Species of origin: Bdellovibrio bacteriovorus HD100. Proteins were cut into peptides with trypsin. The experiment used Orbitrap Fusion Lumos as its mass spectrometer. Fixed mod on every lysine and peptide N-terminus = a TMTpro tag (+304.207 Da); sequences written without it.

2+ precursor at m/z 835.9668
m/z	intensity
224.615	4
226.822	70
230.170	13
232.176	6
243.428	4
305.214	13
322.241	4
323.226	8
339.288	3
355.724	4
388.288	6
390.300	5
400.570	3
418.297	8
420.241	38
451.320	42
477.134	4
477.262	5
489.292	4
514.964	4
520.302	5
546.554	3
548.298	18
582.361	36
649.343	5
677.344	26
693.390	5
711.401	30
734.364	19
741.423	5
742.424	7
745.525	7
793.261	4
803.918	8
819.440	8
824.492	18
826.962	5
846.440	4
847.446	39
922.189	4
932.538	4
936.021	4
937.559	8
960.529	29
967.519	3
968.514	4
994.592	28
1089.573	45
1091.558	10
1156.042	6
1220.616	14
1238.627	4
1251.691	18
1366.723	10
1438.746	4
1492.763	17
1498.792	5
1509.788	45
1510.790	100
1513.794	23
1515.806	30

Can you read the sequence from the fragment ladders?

Converting the precursor at m/z 835.9668 (2+) to neutral mass gives 1669.919 Da.

The y series goes from the C-terminus, and its starting value is water plus a proton (19.018):
y1 451.320: +432.302 = K(+304.21)
y2 582.361: +131.041 = M
y3 711.401: +129.040 = E
y4 824.492: +113.091 = L/I
y5 937.559: +113.067 = L/I
y6 994.592: +57.033 = G
y? 1251.691: +257.099 = a gap, perhaps A + W, or E + Q
Gap between the last y ion and the whole peptide (MH+): 419.24 = D with the terminal +304.21

b ions in order from the N-terminus, measured from a proton (1.007):
b1 420.241: +419.234 = D with the terminal +304.21
b2 477.262: +57.021 = G
b3 548.298: +71.036 = A
b4 677.344: +129.046 = E
b5 734.364: +57.020 = G
b6 847.446: +113.082 = L/I
b7 960.529: +113.083 = L/I
b8 1089.573: +129.044 = E
b9 1220.616: +131.043 = M
Delta mass, final b ion to full peptide (MH+ minus water): 432.30 = K(+304.21)

The sequence assigned to this spectrum is DGAEGLLEMK, and its computed mass is 1669.921 Da. The mass differences alone cannot distinguish L from I.

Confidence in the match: 99%
Fragment annotation:
451.320: y1
582.361: y2
711.401: y3
824.492: y4
937.559: y5
994.592: y6
1251.691: y9
420.241: b1
477.262: b2
548.298: b3
677.344: b4
734.364: b5
847.446: b6
960.529: b7
1089.573: b8
1220.616: b9
693.390: y3-H2O
489.292: y6-NH3²⁺
520.302: a3
649.343: a4
932.538: a7
826.962: parent-H2O²⁺
305.214: whole tag